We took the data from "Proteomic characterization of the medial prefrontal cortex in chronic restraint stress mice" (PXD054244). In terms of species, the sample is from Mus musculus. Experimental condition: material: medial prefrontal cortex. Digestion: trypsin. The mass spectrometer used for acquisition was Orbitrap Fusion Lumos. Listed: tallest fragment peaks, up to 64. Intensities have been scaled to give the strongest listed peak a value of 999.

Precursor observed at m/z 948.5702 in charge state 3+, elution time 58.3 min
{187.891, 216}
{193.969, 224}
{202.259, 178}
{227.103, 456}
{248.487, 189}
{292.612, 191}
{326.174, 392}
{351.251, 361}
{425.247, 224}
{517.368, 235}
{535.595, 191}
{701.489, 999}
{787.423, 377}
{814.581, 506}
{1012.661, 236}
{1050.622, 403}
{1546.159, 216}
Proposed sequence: (+304.21)-VLLALQEAVPEVVQPTSVQSK(+304.21), low
Neutral mass: 2842.689 Da
Interpreted peaks: b2 517.368, b4 701.489, b5 814.581, y7 1050.622